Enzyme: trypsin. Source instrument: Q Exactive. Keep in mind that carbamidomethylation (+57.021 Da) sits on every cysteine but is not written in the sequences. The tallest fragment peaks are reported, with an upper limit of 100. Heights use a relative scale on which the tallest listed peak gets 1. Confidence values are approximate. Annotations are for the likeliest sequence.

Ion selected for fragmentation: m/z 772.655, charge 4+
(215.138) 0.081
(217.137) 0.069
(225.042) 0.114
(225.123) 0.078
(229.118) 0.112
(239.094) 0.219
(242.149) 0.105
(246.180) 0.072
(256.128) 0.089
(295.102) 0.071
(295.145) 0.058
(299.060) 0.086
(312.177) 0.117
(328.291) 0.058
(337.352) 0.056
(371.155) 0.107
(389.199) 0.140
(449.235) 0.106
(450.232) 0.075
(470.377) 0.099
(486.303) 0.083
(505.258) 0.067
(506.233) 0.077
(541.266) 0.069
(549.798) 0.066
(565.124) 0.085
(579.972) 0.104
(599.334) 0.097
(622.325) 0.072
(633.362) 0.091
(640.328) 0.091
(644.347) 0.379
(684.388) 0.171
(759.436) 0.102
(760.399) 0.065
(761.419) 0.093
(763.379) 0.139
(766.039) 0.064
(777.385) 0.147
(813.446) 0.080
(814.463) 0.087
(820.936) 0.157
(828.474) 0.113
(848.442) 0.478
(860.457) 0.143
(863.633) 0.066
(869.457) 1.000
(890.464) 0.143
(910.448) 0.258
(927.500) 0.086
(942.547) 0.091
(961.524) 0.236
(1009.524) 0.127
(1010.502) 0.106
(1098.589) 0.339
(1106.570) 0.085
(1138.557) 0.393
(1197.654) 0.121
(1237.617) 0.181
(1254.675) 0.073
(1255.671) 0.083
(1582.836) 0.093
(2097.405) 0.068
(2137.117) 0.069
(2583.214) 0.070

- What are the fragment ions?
  225.123 = y3^2+; 229.118 = int(VE); 242.149 = int(QL); 256.128 = int(PGT); 312.177 = y2; 371.155 = int(PGTD); 449.235 = y3; 505.258 = b9^2+; 549.798 = y9^2+; 579.972 = y16^3+; 599.334 = y10^2+; 633.362 = y5; 684.388 = y12^2+; 761.419 = y6; 763.379 = b7; 820.936 = y15^2+; 848.442 = y7; 860.457 = y16-H2O^2+; 869.457 = y16^2+; 910.448 = b8; 961.524 = y8; 1009.524 = b9; 1098.589 = y9; 1138.557 = b10; 1197.654 = y10; 1237.617 = b11

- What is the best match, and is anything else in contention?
  1) KIMDFGAFVEVLPGTDGLVHISQLAHHR, 0.99

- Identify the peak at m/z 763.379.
  The signal at m/z 763.379 is annotated b7: the first 7 residues (KIMDFGA), charge 1+.

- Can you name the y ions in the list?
  y2, y3, y5, y6, y7, y8, y9, y10, y12, y15 and y16.

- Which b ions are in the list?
  b7, b8, b9, b10 and b11.

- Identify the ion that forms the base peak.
  Peak at m/z 869.457, assigned y16^2+: the last 16 residues (PGTDGLVHISQLAHHR), charge 2+.